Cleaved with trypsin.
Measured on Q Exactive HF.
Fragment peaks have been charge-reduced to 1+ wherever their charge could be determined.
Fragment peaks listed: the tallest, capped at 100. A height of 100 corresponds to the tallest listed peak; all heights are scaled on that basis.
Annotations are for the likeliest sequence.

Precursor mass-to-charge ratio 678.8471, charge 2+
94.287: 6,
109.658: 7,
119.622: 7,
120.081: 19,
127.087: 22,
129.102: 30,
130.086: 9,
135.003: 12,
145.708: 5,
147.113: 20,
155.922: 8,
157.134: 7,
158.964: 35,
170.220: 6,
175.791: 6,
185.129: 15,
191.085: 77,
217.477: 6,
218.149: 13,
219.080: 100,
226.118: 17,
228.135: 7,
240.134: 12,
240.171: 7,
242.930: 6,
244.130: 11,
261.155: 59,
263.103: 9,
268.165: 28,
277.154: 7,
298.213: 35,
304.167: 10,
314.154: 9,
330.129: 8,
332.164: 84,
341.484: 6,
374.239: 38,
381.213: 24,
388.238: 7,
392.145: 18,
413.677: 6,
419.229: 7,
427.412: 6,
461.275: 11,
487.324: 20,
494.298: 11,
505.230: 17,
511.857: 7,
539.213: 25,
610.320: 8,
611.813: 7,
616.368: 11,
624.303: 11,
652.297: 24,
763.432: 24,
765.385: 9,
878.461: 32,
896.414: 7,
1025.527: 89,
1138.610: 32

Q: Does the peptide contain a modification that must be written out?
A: Yep: oxidation on M1.

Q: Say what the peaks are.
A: 147.113 [y1 +K], 261.155 [y2 +N], 374.239 [y3 +I], 487.324 [y4 +I], 616.368 [y5 +E], 763.432 [y6 +F], 878.461 [y7 +D], 1025.527 [y8 +F], 1138.610 [y9 +L], 219.080 [b2 +M[+15.9949]A], 332.164 [b3 +L], 129.102 [y1-18], 130.086 [y1-17], 244.130 [y2-17], 268.165 [b3-64], 314.154 [b3-18], 191.085 [a2], 304.167 [a3], 157.134 [int. AL-28], 185.129 [int. AL], 228.135 [int. IN], 263.103 [int. FD], 392.145 [int. DFE], 505.230 [int. DFEI], 539.213 [int. FDFE], 120.081 [F immonium]

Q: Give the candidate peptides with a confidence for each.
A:
- M[+15.9949]ALFDFEIINK (very high)